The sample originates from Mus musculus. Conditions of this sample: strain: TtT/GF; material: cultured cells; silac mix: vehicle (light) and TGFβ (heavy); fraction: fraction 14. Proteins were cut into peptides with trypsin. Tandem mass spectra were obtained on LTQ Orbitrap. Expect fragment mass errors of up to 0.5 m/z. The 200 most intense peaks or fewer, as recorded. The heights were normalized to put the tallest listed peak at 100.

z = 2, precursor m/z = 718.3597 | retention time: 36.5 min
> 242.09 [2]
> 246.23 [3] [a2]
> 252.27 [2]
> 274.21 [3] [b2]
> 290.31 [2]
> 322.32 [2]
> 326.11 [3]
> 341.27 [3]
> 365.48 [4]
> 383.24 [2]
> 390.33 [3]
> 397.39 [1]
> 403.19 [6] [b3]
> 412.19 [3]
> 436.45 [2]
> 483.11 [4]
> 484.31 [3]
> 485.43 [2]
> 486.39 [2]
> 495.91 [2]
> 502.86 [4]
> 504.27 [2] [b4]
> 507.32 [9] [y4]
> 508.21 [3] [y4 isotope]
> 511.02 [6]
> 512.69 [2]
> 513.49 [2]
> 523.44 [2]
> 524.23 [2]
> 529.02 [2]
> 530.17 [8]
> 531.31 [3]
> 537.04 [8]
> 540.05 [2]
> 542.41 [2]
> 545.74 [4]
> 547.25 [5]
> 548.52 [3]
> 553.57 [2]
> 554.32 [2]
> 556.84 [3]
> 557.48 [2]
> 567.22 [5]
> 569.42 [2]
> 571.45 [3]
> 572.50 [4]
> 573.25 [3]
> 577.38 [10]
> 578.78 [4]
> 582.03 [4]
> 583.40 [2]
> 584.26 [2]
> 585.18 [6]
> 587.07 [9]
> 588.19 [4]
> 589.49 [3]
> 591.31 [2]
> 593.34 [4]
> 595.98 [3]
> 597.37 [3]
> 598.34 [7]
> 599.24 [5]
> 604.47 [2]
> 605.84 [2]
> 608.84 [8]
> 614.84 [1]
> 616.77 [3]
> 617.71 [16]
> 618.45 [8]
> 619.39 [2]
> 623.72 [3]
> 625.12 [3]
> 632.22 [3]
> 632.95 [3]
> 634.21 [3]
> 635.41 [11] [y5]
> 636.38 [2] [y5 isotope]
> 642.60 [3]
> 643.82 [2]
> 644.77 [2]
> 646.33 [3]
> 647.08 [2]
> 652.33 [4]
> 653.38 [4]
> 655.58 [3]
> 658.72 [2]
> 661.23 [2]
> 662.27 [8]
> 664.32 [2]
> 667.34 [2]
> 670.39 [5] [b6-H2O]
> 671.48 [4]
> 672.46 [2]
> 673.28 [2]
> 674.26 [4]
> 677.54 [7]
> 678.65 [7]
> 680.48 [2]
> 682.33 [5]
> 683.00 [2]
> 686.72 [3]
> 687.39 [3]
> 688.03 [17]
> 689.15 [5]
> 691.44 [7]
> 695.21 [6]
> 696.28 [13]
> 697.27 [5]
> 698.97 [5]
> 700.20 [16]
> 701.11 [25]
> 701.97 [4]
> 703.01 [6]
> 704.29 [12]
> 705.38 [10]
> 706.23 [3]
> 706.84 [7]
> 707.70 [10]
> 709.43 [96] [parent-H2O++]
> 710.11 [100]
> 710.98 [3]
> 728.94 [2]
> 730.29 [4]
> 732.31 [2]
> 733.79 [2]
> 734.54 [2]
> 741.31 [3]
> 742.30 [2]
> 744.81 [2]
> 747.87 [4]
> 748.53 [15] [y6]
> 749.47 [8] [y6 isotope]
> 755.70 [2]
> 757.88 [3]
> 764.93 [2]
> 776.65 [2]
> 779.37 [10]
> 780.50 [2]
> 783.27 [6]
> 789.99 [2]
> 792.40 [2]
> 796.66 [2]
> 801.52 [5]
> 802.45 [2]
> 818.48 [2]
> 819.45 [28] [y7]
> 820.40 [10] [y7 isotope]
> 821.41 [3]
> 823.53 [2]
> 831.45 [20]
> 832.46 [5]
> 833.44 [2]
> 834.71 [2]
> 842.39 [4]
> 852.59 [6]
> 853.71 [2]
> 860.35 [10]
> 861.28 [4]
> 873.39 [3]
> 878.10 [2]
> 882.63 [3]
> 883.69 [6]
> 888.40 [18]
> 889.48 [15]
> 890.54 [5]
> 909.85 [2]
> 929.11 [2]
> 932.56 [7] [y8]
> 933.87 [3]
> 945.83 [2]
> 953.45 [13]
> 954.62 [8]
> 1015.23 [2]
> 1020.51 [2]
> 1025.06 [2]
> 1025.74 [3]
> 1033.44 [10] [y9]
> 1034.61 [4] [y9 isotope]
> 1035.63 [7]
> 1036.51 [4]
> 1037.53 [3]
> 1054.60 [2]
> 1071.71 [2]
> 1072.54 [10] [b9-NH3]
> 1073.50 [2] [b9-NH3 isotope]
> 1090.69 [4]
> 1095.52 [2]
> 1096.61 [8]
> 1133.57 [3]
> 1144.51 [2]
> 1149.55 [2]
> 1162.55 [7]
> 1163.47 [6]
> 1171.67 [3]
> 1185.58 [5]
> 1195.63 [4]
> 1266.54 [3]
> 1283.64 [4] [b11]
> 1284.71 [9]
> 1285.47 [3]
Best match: C(+57.02)LETLAIQC(+57.02)GHK(+6.02)
Confidence: near certain
Modified residues: carbamidomethylation on C1, carbamidomethylation on C9 and a heavy SILAC label on K12; Elemental formula: C53[13C]6H100N18O19S2; Precursor mass error: -0.4 ppm; Bonds covered: 8 of 11; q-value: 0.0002; Protein: Rho GTPase-activating protein 45 (Arhgap45, Q3TBD2); Taxon: Mus musculus; Stretches of unproven order: C1-L2, C9-H11